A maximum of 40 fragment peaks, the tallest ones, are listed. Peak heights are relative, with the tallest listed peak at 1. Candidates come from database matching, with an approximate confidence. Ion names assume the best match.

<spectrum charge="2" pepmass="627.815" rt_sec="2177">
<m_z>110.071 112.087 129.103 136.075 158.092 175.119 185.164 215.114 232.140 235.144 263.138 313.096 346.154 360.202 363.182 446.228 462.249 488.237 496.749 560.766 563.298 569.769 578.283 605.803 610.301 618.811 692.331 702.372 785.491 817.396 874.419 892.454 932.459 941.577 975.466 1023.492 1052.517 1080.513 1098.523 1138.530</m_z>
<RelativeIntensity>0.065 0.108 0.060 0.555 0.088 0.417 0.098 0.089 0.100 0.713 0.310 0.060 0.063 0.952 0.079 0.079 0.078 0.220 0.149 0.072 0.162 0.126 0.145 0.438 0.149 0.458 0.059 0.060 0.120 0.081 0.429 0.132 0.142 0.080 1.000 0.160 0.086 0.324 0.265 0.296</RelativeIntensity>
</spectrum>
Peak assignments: y1+ +R at 175.119, y2+ +G at 232.140, y3+ +M at 363.182, y4+ +V at 462.249, y5+ +T at 563.298, y6++ +R at 360.202, y8++ +GD at 446.228, y9++ +T at 496.749, y10++ +Y at 578.283, b2+ +VY at 263.138, b6+ at 692.331, b8+ +TV at 892.454, b9+ +M at 1023.492, b10+ +G at 1080.513, y1-NH3+ at 158.092, y2-NH3+ at 215.114, y3-NH3+ at 346.154, y6-NH3+ at 702.372, y7-NH3+ at 817.396, y8-NH3+ at 874.419, y9-NH3+ at 975.466, y9-NH3++ at 488.237, y10-NH3+ at 1138.530, y10-NH3++ at 569.769, a2+ at 235.144, a10+ at 1052.517, precursor-H2O++ at 618.811, imm(R-NH3) at 112.087, imm(Y) at 136.075
Possible sequences:
1. VYTGDRTVMGR (prob. 0.99)
Formula: C52H87N17O17S; Cleavages seen: 9 of 10; Peptide ends: one end was not made by the enzyme

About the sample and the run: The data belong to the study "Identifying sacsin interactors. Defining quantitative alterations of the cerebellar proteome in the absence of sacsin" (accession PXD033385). The study covers Homo sapiens and Mus musculus. Sample details: strain: C57BL/6; material: cerebellum; genotype: wild type; extract: whole tissue lysate (8 M urea); method: Orbitrap Exploris 480. The peptides come from proteins digested with trypsin. MS2 fragmentation method: HCD.